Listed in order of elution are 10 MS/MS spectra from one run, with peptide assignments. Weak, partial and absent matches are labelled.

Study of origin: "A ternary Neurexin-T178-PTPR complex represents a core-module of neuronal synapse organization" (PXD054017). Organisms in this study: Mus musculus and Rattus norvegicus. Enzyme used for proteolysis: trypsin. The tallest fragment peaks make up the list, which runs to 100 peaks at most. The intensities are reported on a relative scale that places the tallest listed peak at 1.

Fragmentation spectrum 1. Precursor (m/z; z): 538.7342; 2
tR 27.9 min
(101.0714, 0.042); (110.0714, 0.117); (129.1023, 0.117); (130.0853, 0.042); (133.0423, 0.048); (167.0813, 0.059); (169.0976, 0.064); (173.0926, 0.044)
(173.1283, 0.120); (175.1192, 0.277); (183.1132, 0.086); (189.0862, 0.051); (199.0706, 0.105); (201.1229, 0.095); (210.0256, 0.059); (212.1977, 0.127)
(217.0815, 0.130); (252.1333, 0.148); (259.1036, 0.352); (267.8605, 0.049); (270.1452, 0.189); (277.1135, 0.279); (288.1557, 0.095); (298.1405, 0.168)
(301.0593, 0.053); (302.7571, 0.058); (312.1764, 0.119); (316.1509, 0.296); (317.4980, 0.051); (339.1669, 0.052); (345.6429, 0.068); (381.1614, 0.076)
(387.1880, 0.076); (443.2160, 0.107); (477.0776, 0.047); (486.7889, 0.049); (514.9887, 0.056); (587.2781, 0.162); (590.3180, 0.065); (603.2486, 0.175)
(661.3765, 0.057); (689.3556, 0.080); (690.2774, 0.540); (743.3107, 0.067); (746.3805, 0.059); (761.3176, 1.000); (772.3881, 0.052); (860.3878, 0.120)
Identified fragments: 175.12 [y1], 312.18 [y2], 443.22 [y3], 603.25 [y4], 690.28 [y5], 345.64 [y5^2], 761.32 [y6], 381.16 [y6^2], 860.39 [y7], 217.08 [b2], 316.15 [b3], 387.19 [b4], 743.31 [y6-18], 199.07 [b2-18], 298.14 [b3-18], 189.09 [a2], 288.16 [a3], 173.13 [internal-TV-28], 183.11 [internal-TV-18], 201.12 [internal-TV], 110.07 [immonium H], 133.04 [immonium C(cam)]
Matches: {"(+27.99)-STVASC(+57.02)MHR": 0.85, "another sequence or form": 0.15}
Calculated mass: 1075.4539 Da | Residues whose order the peaks leave open: S1-T2

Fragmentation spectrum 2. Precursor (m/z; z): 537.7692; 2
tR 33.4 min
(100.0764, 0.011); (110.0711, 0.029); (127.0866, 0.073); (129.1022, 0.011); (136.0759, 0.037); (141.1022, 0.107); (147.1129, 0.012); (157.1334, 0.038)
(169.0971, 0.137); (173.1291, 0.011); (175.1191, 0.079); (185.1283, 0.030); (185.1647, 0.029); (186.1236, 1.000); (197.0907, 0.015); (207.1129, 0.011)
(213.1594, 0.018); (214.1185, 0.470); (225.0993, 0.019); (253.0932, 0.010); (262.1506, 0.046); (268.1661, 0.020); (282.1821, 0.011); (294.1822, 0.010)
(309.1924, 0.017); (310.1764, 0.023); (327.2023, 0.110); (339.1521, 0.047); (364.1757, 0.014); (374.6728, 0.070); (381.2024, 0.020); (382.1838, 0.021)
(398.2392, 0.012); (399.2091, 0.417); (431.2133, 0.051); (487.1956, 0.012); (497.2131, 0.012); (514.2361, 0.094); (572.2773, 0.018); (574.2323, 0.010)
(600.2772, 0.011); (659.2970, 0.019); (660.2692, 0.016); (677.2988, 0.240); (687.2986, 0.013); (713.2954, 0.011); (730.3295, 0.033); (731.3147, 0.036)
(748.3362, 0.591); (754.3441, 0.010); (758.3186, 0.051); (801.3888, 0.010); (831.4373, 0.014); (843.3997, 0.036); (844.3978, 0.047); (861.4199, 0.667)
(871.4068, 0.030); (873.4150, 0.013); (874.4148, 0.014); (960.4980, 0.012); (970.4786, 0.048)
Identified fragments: 175.12 [y1], 262.15 [y2], 399.21 [y3], 514.24 [y4], 677.30 [y5], 339.15 [y5^2], 748.34 [y6], 374.67 [y6^2], 861.42 [y7], 431.21 [y7^2], 214.12 [b2], 327.20 [b3], 398.24 [b4], 381.20 [y3-18], 382.18 [y3-17], 497.21 [y4-17], 660.27 [y5-17], 730.33 [y6-18], 731.31 [y6-17], 844.40 [y7-17], 197.09 [b2-17], 309.19 [b3-18], 310.18 [b3-17], 659.30 [b6-17], 186.12 [a2], 157.13 [internal-IA-28], 185.13 [internal-IA], 185.16 [internal-VI-28], 213.16 [internal-VI], 225.10 [internal-HS], 253.09 [internal-DH], 487.20 [internal-AYDH], 110.07 [immonium H], 136.08 [immonium Y]
Matches: {"NVIAYDHSR": 0.99}
Calculated mass: 1073.5254 Da | Residues whose order the peaks leave open: N1-V2

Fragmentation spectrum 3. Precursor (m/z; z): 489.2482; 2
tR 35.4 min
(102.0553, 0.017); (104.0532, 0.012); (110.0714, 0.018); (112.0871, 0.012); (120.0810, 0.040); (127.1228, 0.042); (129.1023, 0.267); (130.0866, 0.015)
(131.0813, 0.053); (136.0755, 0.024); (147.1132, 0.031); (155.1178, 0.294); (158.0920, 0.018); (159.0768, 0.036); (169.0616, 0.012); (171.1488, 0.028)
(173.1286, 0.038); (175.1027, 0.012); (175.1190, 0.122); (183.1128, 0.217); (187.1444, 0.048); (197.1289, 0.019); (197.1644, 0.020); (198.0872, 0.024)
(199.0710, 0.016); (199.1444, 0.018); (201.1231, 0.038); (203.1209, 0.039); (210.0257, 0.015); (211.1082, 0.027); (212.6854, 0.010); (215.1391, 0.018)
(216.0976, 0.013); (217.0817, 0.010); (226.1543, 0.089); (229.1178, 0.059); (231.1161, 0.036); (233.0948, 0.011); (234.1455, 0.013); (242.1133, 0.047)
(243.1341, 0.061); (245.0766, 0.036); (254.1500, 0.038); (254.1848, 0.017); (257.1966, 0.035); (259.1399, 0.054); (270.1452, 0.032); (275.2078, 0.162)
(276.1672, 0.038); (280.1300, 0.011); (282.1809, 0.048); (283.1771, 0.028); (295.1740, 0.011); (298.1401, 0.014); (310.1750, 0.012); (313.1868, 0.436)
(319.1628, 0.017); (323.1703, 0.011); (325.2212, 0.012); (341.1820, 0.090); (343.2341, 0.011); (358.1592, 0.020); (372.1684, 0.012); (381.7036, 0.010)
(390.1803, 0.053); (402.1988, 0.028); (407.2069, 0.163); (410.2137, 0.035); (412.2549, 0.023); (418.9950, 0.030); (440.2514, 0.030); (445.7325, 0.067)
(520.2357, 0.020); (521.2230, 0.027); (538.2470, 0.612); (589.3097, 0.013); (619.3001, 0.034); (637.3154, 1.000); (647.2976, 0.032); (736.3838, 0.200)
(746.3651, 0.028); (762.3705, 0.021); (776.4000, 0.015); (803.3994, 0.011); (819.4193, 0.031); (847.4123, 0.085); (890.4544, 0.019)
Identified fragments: 175.12 [y1], 276.17 [y2], 407.21 [y3], 538.25 [y4], 637.32 [y5], 319.16 [y5^2], 736.38 [y6], 819.42 [y7], 410.21 [y7^2], 890.45 [y8], 445.73 [y8^2], 159.08 [b2], 242.11 [b3], 341.18 [b4], 440.25 [b5], 158.09 [y1-17], 259.14 [y2-17], 390.18 [y3-17], 520.24 [y4-18], 521.22 [y4-17], 619.30 [y5-18], 323.17 [b4-18], 131.08 [a2], 313.19 [a4], 412.25 [a5], 155.12 [internal-T(-18.01)V-28], 171.15 [internal-VV-28], 183.11 [internal-T(-18.01)V], 199.14 [internal-VV], 203.12 [internal-VM-28], 231.12 [internal-VM], 233.09 [internal-MT], 254.15 [internal-AT(-18.01)V], 282.18 [internal-T(-18.01)VV], 104.05 [immonium M], 112.09 [immonium R-17]
Matches: {"SAT(-18.01)VVMMTR": 0.90}
Calculated mass: 976.4834 Da | Residues whose order the peaks leave open: none

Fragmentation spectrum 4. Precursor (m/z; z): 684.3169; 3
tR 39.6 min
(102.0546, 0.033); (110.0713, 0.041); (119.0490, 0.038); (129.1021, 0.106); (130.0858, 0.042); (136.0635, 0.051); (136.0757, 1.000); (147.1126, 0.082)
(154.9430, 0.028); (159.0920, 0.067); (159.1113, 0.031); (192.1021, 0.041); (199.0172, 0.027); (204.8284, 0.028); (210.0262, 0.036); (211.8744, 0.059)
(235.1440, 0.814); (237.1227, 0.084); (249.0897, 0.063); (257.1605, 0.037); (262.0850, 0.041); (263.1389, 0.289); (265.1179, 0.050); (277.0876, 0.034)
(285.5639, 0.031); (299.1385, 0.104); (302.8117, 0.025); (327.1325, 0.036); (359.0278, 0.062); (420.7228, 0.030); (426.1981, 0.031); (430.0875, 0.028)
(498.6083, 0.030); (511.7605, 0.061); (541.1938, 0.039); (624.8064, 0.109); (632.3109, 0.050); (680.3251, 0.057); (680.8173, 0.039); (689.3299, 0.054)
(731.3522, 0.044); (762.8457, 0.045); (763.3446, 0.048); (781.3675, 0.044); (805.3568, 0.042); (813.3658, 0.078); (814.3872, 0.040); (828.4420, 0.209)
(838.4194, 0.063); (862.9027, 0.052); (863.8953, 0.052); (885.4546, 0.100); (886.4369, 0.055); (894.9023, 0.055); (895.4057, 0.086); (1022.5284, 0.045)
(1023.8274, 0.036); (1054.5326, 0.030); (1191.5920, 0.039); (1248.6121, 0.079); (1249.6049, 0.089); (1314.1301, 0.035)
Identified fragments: 147.11 [y1], 632.31 [y5], 828.44 [y7], 1022.53 [y8], 511.76 [y8^2], 1248.61 [y10], 624.81 [y10^2], 689.33 [y11^2], 762.85 [y12^2], 813.37 [y13^2], 894.90 [y14^2], 263.14 [b2], 426.20 [b3], 129.10 [y1-18], 130.09 [y1-17], 257.16 [y2-18], 680.33 [y11-18^2], 680.82 [y11-17^2], 781.37 [y13-64^2], 862.90 [y14-64^2], 235.14 [a2], 237.12 [internal-YT-28], 249.09 [internal-TM(+15.99)], 265.12 [internal-YT], 299.14 [internal-YY-28], 327.13 [internal-YY], 541.19 [internal-YTM(+15.99)E], 102.05 [immonium E], 110.07 [immonium H], 136.08 [immonium Y], 159.09 [immonium W], 763.34 [y12^2 isotope], 895.41 [y14^2 isotope], 1249.60 [y10 isotope]
Matches: {"VYYTM(+15.99)EPEH(+57.02)PVGNWQK": 0.70, "another sequence or form": 0.30}

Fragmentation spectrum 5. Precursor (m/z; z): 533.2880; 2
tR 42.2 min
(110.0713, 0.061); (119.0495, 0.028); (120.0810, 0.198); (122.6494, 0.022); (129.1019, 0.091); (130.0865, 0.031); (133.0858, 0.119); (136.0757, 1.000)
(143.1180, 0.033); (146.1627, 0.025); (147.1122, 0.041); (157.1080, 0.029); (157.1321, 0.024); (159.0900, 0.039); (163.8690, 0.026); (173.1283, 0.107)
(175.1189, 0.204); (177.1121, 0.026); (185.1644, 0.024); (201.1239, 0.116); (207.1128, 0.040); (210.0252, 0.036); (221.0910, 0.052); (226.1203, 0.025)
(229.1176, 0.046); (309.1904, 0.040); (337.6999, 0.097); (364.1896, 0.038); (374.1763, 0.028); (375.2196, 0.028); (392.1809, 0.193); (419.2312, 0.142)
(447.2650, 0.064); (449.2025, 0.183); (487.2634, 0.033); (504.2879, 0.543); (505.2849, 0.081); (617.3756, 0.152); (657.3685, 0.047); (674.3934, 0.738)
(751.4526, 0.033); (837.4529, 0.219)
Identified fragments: 175.12 [y1], 447.27 [y4], 504.29 [y5], 617.38 [y6], 309.19 [y6^2], 674.39 [y7], 337.70 [y7^2], 837.45 [y8], 419.23 [y8^2], 229.12 [b2], 392.18 [b3], 449.20 [b4], 157.11 [y1-18], 487.26 [y5-17], 657.37 [y7-17], 201.12 [a2], 364.19 [a3], 221.09 [internal-YG], 136.08 [immonium Y]
Matches: {"(+27.99)-SLYGLGGSKR": 0.90}
Calculated mass: 1064.5615 Da | Residues whose order the peaks leave open: S1-L2, G7-K9

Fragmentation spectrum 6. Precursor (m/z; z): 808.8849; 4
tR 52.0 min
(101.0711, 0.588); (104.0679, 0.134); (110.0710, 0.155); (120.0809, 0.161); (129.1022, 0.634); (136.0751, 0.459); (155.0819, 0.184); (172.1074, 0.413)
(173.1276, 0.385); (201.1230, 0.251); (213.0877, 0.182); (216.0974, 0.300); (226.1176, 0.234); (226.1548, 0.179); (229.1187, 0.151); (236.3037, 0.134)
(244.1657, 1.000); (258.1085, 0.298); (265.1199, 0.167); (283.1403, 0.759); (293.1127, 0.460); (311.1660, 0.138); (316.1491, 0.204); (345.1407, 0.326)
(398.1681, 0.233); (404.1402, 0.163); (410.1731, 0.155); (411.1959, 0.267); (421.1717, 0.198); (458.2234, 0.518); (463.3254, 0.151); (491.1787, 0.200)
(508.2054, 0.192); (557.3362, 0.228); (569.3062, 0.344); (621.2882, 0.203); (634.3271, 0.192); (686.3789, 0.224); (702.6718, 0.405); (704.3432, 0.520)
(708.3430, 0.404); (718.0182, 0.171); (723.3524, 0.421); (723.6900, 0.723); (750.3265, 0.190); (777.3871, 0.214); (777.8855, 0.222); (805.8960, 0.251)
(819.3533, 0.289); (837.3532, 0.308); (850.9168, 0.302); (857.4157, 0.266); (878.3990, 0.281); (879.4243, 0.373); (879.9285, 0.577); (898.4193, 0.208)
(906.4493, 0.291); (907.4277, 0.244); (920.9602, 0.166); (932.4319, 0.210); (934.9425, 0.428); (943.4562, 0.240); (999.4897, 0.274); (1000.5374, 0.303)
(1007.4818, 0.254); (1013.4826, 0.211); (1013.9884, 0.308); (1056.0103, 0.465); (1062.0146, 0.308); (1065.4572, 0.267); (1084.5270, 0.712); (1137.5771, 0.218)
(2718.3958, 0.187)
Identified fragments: 244.17 [y2], 557.34 [y5], 686.38 [y6], 1000.54 [y9], 569.31 [y10^2], 805.90 [y13^2], 879.42 [y14^2], 943.46 [y15^2], 1007.48 [y16^2], 1084.53 [y18^2], 723.35 [y18^3], 201.12 [b2], 458.22 [b4], 621.29 [b5], 750.33 [b6], 837.35 [b7], 1065.46 [b9], 129.10 [y1-18], 226.15 [y2-18], 934.94 [y15-17^2], 311.17 [b3-18], 819.35 [b7-18], 932.43 [b8-18], 173.13 [a2], 283.14 [internal-PGQ], 316.15 [internal-SID], 345.14 [internal-SQE], 398.17 [internal-DPGQ], 411.20 [internal-PGQQ], 421.17 [internal-QEY], 508.21 [internal-SQEY], 101.07 [immonium Q], 110.07 [immonium H], 120.08 [immonium F], 136.08 [immonium Y], 723.69 [y18^3 isotope], 879.93 [y14^2 isotope]
Matches: {"LSQEYESIDPGQQFTWE(+57.02)HSNLEANKPK": 0.60, "LSQEYESIDPGQQFTWEH(+57.02)SNLEANKPK": 0.10, "another sequence or form": 0.30}
Too few site-determining ions to place the modification firmly.

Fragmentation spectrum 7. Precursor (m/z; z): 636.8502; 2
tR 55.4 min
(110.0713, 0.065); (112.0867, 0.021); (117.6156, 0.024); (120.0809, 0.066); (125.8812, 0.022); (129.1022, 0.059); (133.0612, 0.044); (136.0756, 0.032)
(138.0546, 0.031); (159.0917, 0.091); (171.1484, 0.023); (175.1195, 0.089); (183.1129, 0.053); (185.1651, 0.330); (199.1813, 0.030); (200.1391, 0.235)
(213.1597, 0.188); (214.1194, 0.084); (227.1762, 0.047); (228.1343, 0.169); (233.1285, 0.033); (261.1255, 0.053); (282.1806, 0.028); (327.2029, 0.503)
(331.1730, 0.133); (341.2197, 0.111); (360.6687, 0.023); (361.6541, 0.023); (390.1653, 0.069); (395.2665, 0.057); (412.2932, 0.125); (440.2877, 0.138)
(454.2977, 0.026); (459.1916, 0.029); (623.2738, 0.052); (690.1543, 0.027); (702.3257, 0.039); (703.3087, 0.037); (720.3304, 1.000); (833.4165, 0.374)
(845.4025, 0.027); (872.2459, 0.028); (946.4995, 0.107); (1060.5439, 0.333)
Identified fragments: 175.12 [y1], 331.17 [y3], 623.27 [y5], 720.33 [y6], 360.67 [y6^2], 833.42 [y7], 946.50 [y8], 1060.54 [y9], 213.16 [b2], 327.20 [b3], 440.29 [b4], 702.33 [y6-18], 703.31 [y6-17], 185.17 [a2], 412.29 [a4], 199.18 [internal-IL-28], 200.14 [internal-NI-28], 214.12 [internal-VN], 227.18 [internal-IL], 228.13 [internal-NI], 233.13 [internal-PY-28], 261.13 [internal-PY], 341.22 [internal-NIL], 390.17 [internal-PYE], 112.09 [immonium R-17], 136.08 [immonium Y]
Matches: {"LVNILPYES(-18.01)SR": 0.45, "LVNILPYESS(-18.01)R": 0.45}
Too few site-determining ions to place the modification firmly.

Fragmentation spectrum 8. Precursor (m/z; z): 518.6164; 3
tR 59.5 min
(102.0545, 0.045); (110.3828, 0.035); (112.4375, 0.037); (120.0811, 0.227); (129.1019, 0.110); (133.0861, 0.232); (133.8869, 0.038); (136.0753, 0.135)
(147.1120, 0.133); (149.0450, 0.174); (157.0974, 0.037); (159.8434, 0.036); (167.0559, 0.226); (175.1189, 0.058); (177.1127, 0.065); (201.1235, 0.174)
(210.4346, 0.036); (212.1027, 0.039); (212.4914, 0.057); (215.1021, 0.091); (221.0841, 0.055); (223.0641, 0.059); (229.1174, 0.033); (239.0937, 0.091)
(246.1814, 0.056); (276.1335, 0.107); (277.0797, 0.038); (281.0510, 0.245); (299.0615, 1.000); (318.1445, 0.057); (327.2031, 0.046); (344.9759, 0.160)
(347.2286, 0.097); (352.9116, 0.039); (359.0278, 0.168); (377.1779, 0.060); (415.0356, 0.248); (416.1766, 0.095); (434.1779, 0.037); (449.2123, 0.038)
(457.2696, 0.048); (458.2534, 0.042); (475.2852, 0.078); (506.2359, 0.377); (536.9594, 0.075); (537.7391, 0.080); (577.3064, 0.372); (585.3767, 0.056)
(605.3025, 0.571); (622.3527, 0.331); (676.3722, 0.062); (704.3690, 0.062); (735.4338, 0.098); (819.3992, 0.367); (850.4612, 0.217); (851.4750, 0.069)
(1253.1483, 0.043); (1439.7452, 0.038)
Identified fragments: 147.11 [y1], 246.18 [y2], 347.23 [y3], 475.29 [y4], 622.35 [y5], 735.43 [y6], 850.46 [y7], 449.21 [b3], 506.24 [b4], 605.30 [b5], 704.37 [b6], 819.40 [b7], 129.10 [y1-18], 457.27 [y4-18], 458.25 [y4-17], 577.31 [a5], 676.37 [a6], 377.18 [internal-FQT], 102.05 [immonium E], 120.08 [immonium F], 136.08 [immonium Y]
Matches: {"RYEGVVDIFQTVK": 0.99}
Calculated mass: 1552.8249 Da | Residues whose order the peaks leave open: R1-E3

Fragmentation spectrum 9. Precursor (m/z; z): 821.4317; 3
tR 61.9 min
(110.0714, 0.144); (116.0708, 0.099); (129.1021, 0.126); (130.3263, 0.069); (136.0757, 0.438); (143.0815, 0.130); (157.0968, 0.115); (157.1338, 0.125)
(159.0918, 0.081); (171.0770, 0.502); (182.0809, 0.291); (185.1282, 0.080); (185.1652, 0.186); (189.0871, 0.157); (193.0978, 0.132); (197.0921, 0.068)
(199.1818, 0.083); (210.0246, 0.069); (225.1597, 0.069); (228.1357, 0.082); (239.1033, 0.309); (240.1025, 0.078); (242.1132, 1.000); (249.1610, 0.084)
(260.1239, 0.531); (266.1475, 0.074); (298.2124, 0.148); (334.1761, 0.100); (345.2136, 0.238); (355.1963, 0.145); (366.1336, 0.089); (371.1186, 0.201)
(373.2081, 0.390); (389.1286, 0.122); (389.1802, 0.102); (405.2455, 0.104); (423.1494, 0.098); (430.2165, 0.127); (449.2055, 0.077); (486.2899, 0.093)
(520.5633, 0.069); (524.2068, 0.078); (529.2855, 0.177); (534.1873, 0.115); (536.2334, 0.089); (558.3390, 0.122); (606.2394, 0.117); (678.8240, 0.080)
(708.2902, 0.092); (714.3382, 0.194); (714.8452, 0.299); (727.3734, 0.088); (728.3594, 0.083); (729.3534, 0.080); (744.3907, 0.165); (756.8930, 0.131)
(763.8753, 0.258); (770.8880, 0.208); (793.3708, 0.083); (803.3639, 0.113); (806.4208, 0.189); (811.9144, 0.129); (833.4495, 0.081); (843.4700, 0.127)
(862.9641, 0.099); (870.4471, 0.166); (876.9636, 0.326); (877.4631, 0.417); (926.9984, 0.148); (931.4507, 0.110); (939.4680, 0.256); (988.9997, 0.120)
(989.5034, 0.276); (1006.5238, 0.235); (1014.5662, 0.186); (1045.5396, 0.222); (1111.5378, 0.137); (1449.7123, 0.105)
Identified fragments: 182.08 [y1], 239.10 [y2], 931.45 [y9], 939.47 [y17^2], 989.00 [y18^2], 1045.54 [y19^2], 189.09 [b2], 260.12 [b3], 373.21 [b4], 486.29 [b5], 1014.57 [b9], 1006.52 [b19^2], 171.08 [b2-18], 242.11 [b3-18], 355.20 [b4-18], 876.96 [b16-17^2], 345.21 [a4], 129.10 [internal-VG-28], 157.10 [internal-VG], 157.13 [internal-AI-28], 185.13 [internal-AI], 298.21 [internal-AIL], 430.22 [internal-SWR], 529.29 [internal-VSWR], 110.07 [immonium H], 136.08 [immonium Y], 159.09 [immonium W], 877.46 [b16-17^2 isotope], 989.50 [y18^2 isotope]
Matches: {"STAILVSWRPPPPETHNGALVGY": 0.90}
Calculated mass: 2461.2754 Da | Residues whose order the peaks leave open: S1-T2, S7-R9, P10-E14, T15-A19, L20-V21

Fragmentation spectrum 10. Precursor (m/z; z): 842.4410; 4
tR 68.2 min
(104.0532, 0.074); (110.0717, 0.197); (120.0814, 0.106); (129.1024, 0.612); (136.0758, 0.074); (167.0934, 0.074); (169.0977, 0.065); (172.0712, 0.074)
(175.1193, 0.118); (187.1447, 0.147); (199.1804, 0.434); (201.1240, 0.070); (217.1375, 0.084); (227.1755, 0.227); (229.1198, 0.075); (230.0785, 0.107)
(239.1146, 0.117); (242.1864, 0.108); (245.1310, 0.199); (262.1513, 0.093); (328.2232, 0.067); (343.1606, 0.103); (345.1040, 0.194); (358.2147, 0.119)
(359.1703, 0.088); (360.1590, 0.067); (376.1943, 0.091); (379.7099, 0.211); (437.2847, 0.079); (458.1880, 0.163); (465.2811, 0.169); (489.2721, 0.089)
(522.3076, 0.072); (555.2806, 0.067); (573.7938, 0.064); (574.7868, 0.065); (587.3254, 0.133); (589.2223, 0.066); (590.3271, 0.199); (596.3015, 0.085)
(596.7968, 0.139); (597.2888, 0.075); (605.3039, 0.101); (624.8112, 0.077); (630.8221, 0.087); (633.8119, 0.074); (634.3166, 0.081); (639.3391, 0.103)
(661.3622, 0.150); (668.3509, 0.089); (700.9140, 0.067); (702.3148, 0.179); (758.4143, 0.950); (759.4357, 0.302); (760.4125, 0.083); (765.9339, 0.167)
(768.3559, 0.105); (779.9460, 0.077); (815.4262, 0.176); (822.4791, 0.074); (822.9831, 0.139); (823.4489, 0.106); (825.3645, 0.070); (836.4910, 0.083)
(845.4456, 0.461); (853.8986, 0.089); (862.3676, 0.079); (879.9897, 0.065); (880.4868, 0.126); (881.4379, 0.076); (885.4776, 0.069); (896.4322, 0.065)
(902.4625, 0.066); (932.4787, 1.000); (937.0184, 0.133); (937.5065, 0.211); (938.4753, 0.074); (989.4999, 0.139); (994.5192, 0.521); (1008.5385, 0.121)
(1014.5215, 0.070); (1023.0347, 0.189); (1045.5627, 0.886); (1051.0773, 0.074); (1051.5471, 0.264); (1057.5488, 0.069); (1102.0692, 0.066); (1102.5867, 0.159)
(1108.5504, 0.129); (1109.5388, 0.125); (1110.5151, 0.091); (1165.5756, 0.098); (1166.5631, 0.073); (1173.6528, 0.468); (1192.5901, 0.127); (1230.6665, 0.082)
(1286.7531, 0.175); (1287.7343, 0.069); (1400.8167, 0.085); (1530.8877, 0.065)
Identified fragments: nothing assigned
Matches: not identified